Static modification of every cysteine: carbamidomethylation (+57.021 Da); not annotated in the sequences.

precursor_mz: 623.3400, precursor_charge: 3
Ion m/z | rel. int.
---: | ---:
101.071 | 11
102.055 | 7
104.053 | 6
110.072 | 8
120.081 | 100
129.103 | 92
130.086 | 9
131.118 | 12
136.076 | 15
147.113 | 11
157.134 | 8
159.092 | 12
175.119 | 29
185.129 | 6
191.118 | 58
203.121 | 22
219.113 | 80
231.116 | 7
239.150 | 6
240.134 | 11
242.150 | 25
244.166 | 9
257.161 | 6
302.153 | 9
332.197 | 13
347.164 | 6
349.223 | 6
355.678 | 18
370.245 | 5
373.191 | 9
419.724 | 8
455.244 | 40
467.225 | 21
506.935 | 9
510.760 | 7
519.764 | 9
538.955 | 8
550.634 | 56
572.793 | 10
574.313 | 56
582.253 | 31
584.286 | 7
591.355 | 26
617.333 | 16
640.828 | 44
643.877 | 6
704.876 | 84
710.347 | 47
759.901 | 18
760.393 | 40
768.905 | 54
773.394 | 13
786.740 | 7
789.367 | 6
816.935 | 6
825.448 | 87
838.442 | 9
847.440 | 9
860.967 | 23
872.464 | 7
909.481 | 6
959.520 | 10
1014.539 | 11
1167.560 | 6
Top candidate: FALQKLEEAKKDYER
Estimated probability: 0.90
Modified residues: none | Theoretical neutral mass: 1866.9840 Da | Share of listed intensity explained: 77% | From protein: RNA polymerase II-associated protein 3 (RPAP3, Q9H6T3) | Residues whose order the peaks leave open: Y13-E14
Ion assignments:
101.071  Q immonium
102.055  E immonium
120.081  F immonium
136.076  Y immonium
157.134  int. AL-CO
175.119  y1
185.129  int. AL
191.118  a2
219.113  b2
242.150  int. LQ
257.161  int. QK
332.197  b3
347.164  y5-NH3(2+)
355.678  y5(2+)
370.245  int. LQK
419.724  y6(2+)
455.244  y7(2+)
467.225  y3
510.760  y8-H2O(2+)
519.764  y8(2+)
550.634  y13(3+)
574.313  y14(3+)
582.253  y4
584.286  y9(2+)
617.333  precursor-H2O(3+)
640.828  y10(2+)
643.877  b11(2+)
704.876  y11(2+)
710.347  y5
759.901  y12-H2O(2+)
760.393  y12-NH3(2+)
768.905  y12(2+)
816.935  y13-NH3(2+)
825.448  y13(2+)
838.442  y6
847.440  b14(2+)
860.967  y14(2+)
909.481  y7
959.520  b8
1167.560  y9

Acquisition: The sample was sourced from Homo sapiens. Experimental condition: strain: K562; material: cytoplasmic fraction; extract: total protein; method: nanoLC-MS/MS Q Exactive Plus, data-dependent; fraction: unfractionated. The protease used was trypsin. The method of fragmentation was HCD.